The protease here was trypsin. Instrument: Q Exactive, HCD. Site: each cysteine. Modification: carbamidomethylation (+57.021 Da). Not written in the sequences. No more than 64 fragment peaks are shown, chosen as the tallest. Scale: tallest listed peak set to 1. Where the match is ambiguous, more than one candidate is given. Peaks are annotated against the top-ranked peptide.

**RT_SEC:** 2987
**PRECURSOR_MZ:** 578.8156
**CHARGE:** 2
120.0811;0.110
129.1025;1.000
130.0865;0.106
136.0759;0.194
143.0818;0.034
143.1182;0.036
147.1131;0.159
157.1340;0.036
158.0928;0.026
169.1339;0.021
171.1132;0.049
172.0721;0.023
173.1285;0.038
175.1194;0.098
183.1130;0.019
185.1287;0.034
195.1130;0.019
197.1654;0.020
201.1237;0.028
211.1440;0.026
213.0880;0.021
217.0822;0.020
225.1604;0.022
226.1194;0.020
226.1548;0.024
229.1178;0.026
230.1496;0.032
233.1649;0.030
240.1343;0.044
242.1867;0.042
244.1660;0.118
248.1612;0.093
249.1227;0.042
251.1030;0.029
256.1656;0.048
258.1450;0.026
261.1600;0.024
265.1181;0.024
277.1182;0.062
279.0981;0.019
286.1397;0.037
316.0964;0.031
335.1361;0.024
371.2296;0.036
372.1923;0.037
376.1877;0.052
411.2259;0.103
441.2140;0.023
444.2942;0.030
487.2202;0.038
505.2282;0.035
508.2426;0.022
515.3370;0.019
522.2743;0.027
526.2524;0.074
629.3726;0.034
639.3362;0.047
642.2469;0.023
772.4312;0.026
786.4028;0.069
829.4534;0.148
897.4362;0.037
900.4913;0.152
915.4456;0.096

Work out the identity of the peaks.
y(1) = 147.1131 | y(2) = 248.1612 | y(3) = 411.2259 | y(4) = 526.2524 | y(5) = 639.3362 | y(6) = 786.4028 | y(7) = 915.4456 | y(8)^2+ = 522.2743 | b(2) = 242.1867 | b(3) = 371.2296 | y(1)-H2O = 129.1025 | y(1)-NH3 = 130.0865 | y(2)-H2O = 230.1496 | y(4)-H2O = 508.2426 | y(7)-H2O = 897.4362 | b(2)-NH3 = 225.1604 | int(FLD) = 376.1877 | int(EFLD) = 505.2282 | F immonium = 120.0811 | Y immonium = 136.0759

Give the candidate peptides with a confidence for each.
- LKEFLDYTK | 99%

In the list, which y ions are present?
y1, y2, y3, y4, y5, y6, y7 and y8.